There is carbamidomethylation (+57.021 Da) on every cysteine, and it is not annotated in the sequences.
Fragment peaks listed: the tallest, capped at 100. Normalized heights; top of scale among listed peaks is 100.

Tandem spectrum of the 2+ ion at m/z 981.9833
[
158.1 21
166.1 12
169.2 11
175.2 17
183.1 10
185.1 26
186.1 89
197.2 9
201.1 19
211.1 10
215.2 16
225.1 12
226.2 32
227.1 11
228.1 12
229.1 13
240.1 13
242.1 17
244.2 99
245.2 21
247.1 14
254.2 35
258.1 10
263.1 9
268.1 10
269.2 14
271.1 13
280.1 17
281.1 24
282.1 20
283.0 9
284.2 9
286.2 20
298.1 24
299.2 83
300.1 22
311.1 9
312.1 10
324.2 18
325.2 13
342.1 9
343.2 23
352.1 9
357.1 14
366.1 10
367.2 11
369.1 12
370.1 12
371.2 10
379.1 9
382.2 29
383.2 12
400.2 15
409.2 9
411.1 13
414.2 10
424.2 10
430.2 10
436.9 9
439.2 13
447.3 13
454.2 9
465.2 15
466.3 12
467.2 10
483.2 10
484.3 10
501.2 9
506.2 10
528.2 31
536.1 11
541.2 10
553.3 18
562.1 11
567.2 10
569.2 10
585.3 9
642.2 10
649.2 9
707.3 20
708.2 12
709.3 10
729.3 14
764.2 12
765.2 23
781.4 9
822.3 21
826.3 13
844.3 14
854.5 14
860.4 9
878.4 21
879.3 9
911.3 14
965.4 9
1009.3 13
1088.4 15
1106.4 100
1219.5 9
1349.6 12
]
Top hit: NALTTLPMGGGKGGSDFDPK 99%
Modified residues: none
Monoisotopic mass: 1961.9517 Da
Matched intensity: 30%
Backbone bonds with an ion: 9 of 19
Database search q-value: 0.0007
From protein: NADP-specific glutamate dehydrogenase (gdhA, P00370)
Protein's organism: Escherichia coli
Precursor neutral mass: 1961.952 Da
Order not shown by the fragments: N1-A2, P7-K12, G14-D16, F17-D18, P19-K20
Ion assignments:
158.1	a2
186.1	b2
226.2	y2-H2O
244.2	y2
271.1	a3
281.1	b3-H2O
299.2	b3
342.1	y3-NH3
382.2	b4-H2O
400.2	b4
483.2	b5-H2O
484.3	b5-NH3
501.2	b5
506.2	y4
765.2	y7
822.3	y8
1349.6	y14

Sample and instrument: Sample species: Escherichia coli. Sample details: material: cells. Cleavage enzyme: trypsin. Source instrument: Orbitrap Fusion Lumos. Expect fragment mass errors of up to 0.5 m/z.